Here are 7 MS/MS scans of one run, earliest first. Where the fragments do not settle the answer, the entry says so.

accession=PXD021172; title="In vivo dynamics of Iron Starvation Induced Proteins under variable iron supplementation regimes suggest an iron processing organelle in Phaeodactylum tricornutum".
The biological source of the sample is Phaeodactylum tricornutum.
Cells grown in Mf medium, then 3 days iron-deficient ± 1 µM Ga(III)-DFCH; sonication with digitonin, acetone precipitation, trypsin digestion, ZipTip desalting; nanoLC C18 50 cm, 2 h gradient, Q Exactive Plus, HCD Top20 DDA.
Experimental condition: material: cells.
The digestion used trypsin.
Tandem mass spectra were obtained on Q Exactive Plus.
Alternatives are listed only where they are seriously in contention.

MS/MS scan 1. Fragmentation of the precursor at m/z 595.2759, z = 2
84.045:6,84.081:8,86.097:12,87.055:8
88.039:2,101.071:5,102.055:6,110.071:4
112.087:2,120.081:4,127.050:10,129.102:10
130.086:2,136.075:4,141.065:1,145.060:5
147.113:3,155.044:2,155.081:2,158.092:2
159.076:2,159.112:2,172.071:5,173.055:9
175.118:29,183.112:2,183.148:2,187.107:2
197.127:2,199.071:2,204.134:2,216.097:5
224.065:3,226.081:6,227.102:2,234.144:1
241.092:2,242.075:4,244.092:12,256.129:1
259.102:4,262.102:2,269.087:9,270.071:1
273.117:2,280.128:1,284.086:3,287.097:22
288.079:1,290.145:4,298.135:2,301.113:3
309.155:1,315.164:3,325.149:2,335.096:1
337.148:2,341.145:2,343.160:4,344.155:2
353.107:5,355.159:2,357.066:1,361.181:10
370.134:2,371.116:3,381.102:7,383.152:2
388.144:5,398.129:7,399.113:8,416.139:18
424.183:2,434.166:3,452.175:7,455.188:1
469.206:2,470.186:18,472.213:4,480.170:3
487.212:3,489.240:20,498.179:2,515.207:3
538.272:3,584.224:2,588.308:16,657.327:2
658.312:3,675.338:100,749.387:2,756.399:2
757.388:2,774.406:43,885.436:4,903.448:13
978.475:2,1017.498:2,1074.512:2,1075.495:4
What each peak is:
m/z 175.118: y1
m/z 290.145: y2
m/z 361.181: y3
m/z 489.240: y4
m/z 588.308: y5
m/z 675.338: y6
m/z 774.406: y7
m/z 903.448: y8
m/z 1017.498: y9
m/z 1074.512: y10
m/z 173.055: b2
m/z 287.097: b3
m/z 416.139: b4
m/z 515.207: b5
m/z 158.092: y1-NH3
m/z 273.117: y2-NH3
m/z 344.155: y3-NH3
m/z 472.213: y4-NH3
m/z 657.327: y6-H2O
m/z 658.312: y6-NH3
m/z 756.399: y7-H2O
m/z 757.388: y7-NH3
m/z 885.436: y8-H2O
m/z 155.044: b2-H2O
m/z 269.087: b3-H2O
m/z 270.071: b3-NH3
m/z 398.129: b4-H2O
m/z 399.113: b4-NH3
m/z 498.179: b5-NH3
m/z 584.224: b6-H2O
m/z 88.039: a1
m/z 145.060: a2
m/z 259.102: a3
m/z 388.144: a4
m/z 487.212: a5
m/z 159.112: int(VS-CO)
m/z 172.071: int(GN)
m/z 187.107: int(VS)
m/z 216.097: int(NE-CO)
m/z 226.081: int(NE-H2O)
m/z 244.092: int(NE)
m/z 301.113: int(GNE)
m/z 315.164: int(SVQ)
m/z 325.149: int(NEV-H2O)
m/z 343.160: int(NEV)
m/z 84.045: imm. E-H2O
m/z 87.055: imm. N
m/z 101.071: imm. Q
m/z 102.055: imm. E
m/z 112.087: imm. R-NH3
Plausible peptides: {"N(+0.98)GNEVSVQADR": "95%"}
From protein: Gfo/Idh/MocA-like oxidoreductase N-terminal domain-containing protein (PHATRDRAFT_49287, B7GA38)

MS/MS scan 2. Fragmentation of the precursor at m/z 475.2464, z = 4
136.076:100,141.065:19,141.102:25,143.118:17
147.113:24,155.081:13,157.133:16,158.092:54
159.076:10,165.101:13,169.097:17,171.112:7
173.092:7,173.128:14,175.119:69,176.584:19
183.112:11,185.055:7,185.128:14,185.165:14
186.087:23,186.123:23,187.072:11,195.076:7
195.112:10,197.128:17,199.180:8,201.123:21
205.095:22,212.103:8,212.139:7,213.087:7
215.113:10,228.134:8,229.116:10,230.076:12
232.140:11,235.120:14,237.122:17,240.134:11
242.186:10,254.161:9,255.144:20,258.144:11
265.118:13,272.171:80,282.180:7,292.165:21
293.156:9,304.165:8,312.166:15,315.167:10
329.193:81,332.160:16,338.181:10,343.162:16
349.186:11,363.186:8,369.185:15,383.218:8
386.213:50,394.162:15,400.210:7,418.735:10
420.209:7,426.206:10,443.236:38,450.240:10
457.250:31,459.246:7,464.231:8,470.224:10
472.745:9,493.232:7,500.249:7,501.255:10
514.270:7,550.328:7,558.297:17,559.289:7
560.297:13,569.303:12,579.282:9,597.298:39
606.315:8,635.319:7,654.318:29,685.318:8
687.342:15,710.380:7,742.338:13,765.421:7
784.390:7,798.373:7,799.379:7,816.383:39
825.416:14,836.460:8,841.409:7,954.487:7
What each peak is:
m/z 175.119: y1
m/z 272.171: y2
m/z 386.213: y3
m/z 457.250: y4
m/z 558.297: y5
m/z 687.342: y6
m/z 816.383: y7
m/z 472.745: y8^2+
m/z 349.186: b2
m/z 742.338: b5
m/z 841.409: b6
m/z 954.487: b7
m/z 606.315: b9^2+
m/z 158.092: y1-NH3
m/z 254.161: y2-H2O
m/z 255.144: y2-NH3
m/z 369.185: y3-NH3
m/z 798.373: y7-H2O
m/z 464.231: y8-NH3^2+
m/z 332.160: b2-NH3
m/z 394.162: int(TYE)
m/z 493.232: int(TYEV)
m/z 136.076: imm. Y
m/z 799.379: y7-H2O 13C
Plausible peptides: {"(+57.02)-YKTYEVLKEETANPR": "70%", "something unlisted": "30%"}

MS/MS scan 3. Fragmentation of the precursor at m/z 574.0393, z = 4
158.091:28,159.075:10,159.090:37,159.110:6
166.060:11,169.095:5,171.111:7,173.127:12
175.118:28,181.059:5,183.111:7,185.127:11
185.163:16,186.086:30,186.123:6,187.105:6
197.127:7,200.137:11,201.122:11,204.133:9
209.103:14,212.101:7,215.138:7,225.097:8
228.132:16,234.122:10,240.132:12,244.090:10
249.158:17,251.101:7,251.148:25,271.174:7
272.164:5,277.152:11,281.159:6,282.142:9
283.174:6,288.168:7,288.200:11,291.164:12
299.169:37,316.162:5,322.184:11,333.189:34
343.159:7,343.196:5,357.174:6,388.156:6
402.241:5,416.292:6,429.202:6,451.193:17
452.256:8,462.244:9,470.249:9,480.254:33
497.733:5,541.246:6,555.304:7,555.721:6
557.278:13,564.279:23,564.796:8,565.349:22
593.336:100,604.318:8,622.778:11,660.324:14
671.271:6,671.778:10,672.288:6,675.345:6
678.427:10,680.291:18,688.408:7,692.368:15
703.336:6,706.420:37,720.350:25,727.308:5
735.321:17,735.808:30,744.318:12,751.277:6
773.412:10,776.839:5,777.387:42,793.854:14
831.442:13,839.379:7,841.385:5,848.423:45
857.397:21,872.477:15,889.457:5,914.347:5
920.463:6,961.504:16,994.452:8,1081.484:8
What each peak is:
m/z 333.189: y2
m/z 470.249: y3
m/z 557.278: y4
m/z 857.397: y6
m/z 429.202: y6^2+
m/z 994.452: y7
m/z 497.733: y7^2+
m/z 1081.484: y8
m/z 541.246: y8^2+
m/z 622.778: y9^2+
m/z 680.291: y10^2+
m/z 744.318: y11^2+
m/z 793.854: y12^2+
m/z 251.148: b2
m/z 322.184: b3
m/z 480.254: b5
m/z 593.336: b6
m/z 706.420: b7
m/z 316.162: y2-NH3
m/z 839.379: y6-H2O
m/z 671.778: y10-NH3^2+
m/z 735.321: y11-H2O^2+
m/z 735.808: y11-NH3^2+
m/z 841.385: y13-H2O^2+
m/z 462.244: b5-H2O
m/z 288.168: b6-H2O^2+
m/z 688.408: b7-H2O
m/z 452.256: a5
m/z 678.427: a7
m/z 343.159: int(VQD)
m/z 343.196: int(ATGL)
m/z 388.156: int(YSH)
m/z 159.090: imm. W
Plausible peptides: {"IHATGLIVQDYSHHYSHWK isolated at M+1": "99%"}
From protein: Carbamoyl phosphate synthase arginine-specific large chain (PHATRDRAFT_24195, B7GEG8)

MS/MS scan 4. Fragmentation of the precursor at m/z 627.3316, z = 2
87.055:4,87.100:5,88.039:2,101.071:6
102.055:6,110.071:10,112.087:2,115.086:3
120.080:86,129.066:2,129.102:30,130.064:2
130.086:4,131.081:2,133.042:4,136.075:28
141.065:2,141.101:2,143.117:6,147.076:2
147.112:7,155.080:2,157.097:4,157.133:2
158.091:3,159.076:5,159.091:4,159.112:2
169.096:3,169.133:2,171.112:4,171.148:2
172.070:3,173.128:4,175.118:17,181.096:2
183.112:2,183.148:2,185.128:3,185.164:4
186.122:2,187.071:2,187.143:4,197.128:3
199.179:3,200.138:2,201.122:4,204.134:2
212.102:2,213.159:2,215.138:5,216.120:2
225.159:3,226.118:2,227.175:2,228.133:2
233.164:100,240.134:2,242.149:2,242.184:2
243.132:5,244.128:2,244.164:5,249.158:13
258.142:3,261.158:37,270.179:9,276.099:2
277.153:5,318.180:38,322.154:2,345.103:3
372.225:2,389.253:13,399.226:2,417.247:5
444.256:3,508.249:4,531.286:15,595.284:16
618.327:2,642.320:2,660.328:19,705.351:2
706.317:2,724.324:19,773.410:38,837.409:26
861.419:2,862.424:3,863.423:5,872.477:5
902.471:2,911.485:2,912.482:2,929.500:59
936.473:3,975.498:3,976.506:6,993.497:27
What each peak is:
m/z 175.118: y1
m/z 322.154: y2
m/z 508.249: y4
m/z 595.284: y5
m/z 724.324: y6
m/z 837.409: y7
m/z 936.473: y8
m/z 993.497: y9
m/z 261.158: b2
m/z 318.180: b3
m/z 417.247: b4
m/z 158.091: y1-NH3
m/z 444.256: y4-CH4SO
m/z 531.286: y5-CH4SO
m/z 660.328: y6-CH4SO
m/z 706.317: y6-H2O
m/z 773.410: y7-CH4SO
m/z 872.477: y8-CH4SO
m/z 929.500: y9-CH4SO
m/z 233.164: a2
m/z 389.253: a4
m/z 618.327: precursor-H2O^2+
m/z 129.102: int(GV-CO)
m/z 143.117: int(IG-CO)
m/z 157.097: int(GV)
m/z 171.112: int(IG)
m/z 185.164: int(VL-CO)
m/z 213.159: int(VL)
m/z 215.138: int(LE-CO)
m/z 243.132: int(LE)
m/z 270.179: int(IGV)
m/z 102.055: imm. E
m/z 112.087: imm. R-NH3
m/z 120.080: imm. F
Plausible peptides: {"FIGVLESSVM(+15.99)R": "99%"}

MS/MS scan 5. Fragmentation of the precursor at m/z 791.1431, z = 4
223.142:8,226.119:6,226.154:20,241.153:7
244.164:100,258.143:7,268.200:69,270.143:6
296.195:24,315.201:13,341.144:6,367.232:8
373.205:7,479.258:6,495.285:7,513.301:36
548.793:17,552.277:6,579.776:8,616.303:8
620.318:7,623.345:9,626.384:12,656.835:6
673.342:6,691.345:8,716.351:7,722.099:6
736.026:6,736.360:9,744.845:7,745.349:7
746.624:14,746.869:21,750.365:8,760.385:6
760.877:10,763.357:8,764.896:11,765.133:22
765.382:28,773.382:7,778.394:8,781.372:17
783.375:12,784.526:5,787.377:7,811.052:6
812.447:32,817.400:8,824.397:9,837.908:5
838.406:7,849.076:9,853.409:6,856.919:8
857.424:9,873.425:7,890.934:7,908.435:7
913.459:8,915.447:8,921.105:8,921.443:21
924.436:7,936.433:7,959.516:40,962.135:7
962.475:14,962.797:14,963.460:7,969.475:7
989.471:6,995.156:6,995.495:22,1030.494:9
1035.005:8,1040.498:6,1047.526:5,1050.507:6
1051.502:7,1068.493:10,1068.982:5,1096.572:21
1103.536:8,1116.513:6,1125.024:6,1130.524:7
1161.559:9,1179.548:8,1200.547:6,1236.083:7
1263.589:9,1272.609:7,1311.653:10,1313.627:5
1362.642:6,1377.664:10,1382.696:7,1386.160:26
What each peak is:
m/z 244.164: y2
m/z 315.201: y3
m/z 513.301: y5
m/z 626.384: y6
m/z 812.447: y8
m/z 959.516: y9
m/z 1096.572: y10
m/z 548.793: y10^2+
m/z 1311.653: y12
m/z 1382.696: y13
m/z 856.919: y16^2+
m/z 913.459: y17^2+
m/z 1035.005: y19^2+
m/z 1103.536: y20^2+
m/z 736.026: y20^3+
m/z 921.105: y27^3+
m/z 226.154: y2-H2O
m/z 495.285: y5-H2O
m/z 1272.609: y24-H2O^2+
m/z 716.351: b14-H2O^2+
m/z 270.143: int(PTA)
m/z 736.360: y20^3+ 13C
m/z 857.424: y16^2+ 13C
m/z 921.443: y27^3+ 13C
Plausible peptides: {"(+57.02)-MVIAGAGAIDHDQLC(+57.02)GLASQHFGELPTAPK": "50%", "MVIAGAGAID(+57.02)HDQLC(+57.02)GLASQHFGELPTAPK": "10%", "MVIAGAGAIDH(+57.02)DQLC(+57.02)GLASQHFGELPTAPK": "5%", "something unlisted": "35%"}

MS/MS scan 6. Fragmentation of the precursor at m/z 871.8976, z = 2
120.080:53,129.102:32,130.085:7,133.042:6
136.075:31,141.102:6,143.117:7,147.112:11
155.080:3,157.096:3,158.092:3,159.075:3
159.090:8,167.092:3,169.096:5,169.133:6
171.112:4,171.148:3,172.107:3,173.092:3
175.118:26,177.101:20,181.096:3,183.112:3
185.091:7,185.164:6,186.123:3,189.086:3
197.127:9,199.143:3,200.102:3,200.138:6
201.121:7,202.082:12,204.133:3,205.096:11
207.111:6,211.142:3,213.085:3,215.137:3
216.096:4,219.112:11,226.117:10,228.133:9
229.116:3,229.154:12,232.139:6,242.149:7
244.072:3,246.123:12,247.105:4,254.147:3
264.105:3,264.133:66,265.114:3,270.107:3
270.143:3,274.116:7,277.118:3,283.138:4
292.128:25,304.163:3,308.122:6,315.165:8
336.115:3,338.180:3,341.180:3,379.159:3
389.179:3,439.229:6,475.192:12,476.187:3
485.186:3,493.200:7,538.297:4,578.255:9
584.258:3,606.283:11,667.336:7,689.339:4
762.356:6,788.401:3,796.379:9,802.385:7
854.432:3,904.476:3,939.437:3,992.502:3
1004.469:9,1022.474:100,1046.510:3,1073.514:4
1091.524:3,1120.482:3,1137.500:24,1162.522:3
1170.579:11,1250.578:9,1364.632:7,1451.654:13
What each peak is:
m/z 175.118: y1
m/z 338.180: y2
m/z 439.229: y3
m/z 538.297: y4
m/z 667.336: y5
m/z 796.379: y6
m/z 1022.474: y8
m/z 1137.500: y9
m/z 1250.578: y10
m/z 1364.632: y11
m/z 1451.654: y12
m/z 292.128: b2
m/z 379.159: b3
m/z 493.200: b4
m/z 606.283: b5
m/z 158.092: y1-NH3
m/z 1004.469: y8-H2O
m/z 1120.482: y9-NH3
m/z 274.116: b2-H2O
m/z 475.192: b4-H2O
m/z 264.133: a2
m/z 183.112: int(VT-H2O)
m/z 185.091: int(DP-CO)
m/z 200.138: int(NL-CO)
m/z 201.121: int(VT)
m/z 202.082: int(SN)
m/z 213.085: int(DP)
m/z 228.133: int(NL)
m/z 229.116: int(LD)
m/z 315.165: int(SNL)
m/z 485.186: int(PEEE)
m/z 120.080: imm. F
m/z 136.075: imm. Y
Plausible peptides: {"(+57.02)-SFSNLDPEEEVTYR": "70%", "something unlisted": "30%"}

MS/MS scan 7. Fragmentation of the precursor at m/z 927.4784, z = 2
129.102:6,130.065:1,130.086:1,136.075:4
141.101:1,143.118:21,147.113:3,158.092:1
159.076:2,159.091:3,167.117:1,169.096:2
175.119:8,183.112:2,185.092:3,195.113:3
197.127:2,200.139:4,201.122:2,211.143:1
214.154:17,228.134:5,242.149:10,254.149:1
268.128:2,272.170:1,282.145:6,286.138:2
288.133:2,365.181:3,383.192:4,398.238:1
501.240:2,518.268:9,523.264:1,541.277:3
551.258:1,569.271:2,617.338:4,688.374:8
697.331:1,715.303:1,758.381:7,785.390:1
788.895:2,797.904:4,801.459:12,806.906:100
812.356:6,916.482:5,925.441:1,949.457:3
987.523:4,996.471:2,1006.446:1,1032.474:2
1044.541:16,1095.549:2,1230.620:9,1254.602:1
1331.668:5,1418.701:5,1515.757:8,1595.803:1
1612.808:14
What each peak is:
m/z 175.119: y1
m/z 518.268: y5
m/z 617.338: y6
m/z 688.374: y7
m/z 801.459: y8
m/z 916.482: y9
m/z 987.523: y10
m/z 1044.541: y11
m/z 1230.620: y12
m/z 1331.668: y13
m/z 1418.701: y14
m/z 1515.757: y15
m/z 758.381: y15^2+
m/z 1612.808: y16
m/z 806.906: y16^2+
m/z 242.149: b2
m/z 158.092: y1-NH3
m/z 501.240: y5-NH3
m/z 797.904: y16-H2O^2+
m/z 143.118: a1
m/z 214.154: a2
m/z 141.101: int(AP-CO)
m/z 159.076: int(SA)
m/z 167.117: int(PP-CO)
m/z 169.096: int(AP)
m/z 185.092: int(PS)
m/z 195.113: int(PP)
m/z 228.134: int(AVG)
m/z 268.128: int(PST-H2O)
m/z 282.145: int(PPS)
m/z 286.138: int(PST)
m/z 288.133: int(TW)
m/z 383.192: int(PPST)
m/z 569.271: int(PPSTW)
m/z 159.091: imm. W
Plausible peptides: {"(+57.02)-LAPPSTWGADIAVGSAQR": "70%", "something unlisted": "30%"}